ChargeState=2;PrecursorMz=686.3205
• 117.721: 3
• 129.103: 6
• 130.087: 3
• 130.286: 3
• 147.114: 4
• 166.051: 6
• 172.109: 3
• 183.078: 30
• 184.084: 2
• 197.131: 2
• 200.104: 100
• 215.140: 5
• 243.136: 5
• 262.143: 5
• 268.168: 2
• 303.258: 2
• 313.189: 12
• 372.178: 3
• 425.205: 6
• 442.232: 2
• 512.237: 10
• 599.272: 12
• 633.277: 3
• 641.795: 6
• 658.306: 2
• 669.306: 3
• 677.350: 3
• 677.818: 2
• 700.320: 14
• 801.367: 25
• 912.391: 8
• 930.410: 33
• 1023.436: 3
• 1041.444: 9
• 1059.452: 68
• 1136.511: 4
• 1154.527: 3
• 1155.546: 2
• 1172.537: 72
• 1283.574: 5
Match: AQIEETTSSYDK, 99%
Modifications: none | Molecular formula: C57H90N14O25 | Calculated monoisotopic mass: 1370.6202 Da | Observed mass: 1370.626 Da | Stretches of unproven order: A1-Q2
Peak assignments: b2+ 200.10, y10+ 1172.54, y9+ 1059.45, y8+ 930.41, b2-NH3+ 183.08, y7+ 801.37, y6+ 700.32, y5+ 599.27, b3+ 313.19, y4+ 512.24, y9-H2O+ 1041.44, y8-H2O+ 912.39, y11-H2O++ 641.80, y1-H2O+ 129.10, y3+ 425.21, internal-IE-CO 215.14, internal-IE 243.14, y11-NH3+ 1283.57, y2+ 262.14, y1+ 147.11, a2+ 172.11, y1-NH3+ 130.09, y10-H2O+ 1154.53, internal-IEE 372.18, b4+ 442.23

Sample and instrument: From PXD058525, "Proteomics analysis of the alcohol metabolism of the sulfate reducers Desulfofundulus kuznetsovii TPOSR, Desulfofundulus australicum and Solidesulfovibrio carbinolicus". Sample conditions: material: cells; genotype: wild type; treatment: electron donor: methanol; dose: 20 mM; medium: sulfate basal medium with cobalt and vitamin B12; time: mid-exponential phase. Protease used: trypsin. Spectra were acquired by HCD fragmentation; the instrument was Orbitrap Exploris 480.